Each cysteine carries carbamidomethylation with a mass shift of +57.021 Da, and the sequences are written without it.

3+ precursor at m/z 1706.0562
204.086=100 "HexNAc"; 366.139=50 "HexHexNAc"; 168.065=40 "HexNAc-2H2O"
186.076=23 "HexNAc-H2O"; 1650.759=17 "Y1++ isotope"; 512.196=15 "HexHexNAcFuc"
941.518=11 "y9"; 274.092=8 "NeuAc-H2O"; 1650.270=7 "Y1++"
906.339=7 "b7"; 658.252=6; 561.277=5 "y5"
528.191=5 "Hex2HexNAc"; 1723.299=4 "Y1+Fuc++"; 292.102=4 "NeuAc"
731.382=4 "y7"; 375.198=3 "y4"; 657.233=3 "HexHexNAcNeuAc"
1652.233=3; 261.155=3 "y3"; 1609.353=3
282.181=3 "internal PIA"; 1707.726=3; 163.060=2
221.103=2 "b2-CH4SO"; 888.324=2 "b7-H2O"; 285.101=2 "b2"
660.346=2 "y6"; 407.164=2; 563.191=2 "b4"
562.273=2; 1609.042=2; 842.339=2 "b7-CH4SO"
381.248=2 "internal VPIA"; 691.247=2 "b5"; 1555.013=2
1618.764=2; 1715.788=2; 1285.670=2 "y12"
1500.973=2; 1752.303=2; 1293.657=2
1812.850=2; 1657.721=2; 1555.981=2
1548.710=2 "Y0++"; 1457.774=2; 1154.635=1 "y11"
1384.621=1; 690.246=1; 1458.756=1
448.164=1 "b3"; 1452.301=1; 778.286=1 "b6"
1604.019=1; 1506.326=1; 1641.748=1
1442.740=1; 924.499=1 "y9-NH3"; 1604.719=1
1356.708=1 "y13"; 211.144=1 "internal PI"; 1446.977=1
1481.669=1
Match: M[Oxidation]HYDQSQPPYYN[Glycan:HexNAc3Hex6Fuc1NeuAc1]VTAMNVPIAVWNGGK picked at isotope +1
Estimated probability: 0.90
Chemical formula: C216H328N40O98S2; Calculated mass: 5114.1354 Da; Explained intensity: 87%; Bonds covered: 15 of 26; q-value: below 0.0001; Precursor neutral mass: 5115.147 Da (M+1 peak)

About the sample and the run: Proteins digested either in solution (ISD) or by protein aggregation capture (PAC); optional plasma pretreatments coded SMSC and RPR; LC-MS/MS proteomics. Digestion protease: trypsin. Which fragmentation method? HCD.